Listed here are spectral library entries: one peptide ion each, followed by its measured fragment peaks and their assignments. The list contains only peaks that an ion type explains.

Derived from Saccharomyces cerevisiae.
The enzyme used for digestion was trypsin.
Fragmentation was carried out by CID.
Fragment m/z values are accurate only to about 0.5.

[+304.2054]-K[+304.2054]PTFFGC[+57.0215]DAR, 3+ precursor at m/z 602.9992
246.04: 0.18 = y(2)
369.19: 0.11 = b(1)^2
541.71: 0.04 = b(4)^2
724.04: 0.02 = b(7)^2
781.36: 1.00 = b(8)^2
1070.45: 0.07 = y(9)
1071.44: 0.02 = y(9)+i
Conf.: very strong, 99%

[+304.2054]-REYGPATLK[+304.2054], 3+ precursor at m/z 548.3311
405.61: 0.15 = b(4)^2
451.27: 0.93 = y(1)
452.35: 0.12 = y(1)+i
489.71: 0.27 = b(6)^2
531.78: 1.00 = b(7)-17^2 or b(7)-18^2
540.14: 0.25 = b(7)^2
564.39: 0.40 = y(2)
596.72: 0.33 = b(8)^2
665.37: 0.24 = y(3)
735.24: 0.49 = b(3)-18
833.46: 0.09 = y(5)
Conf.: very strong, 99%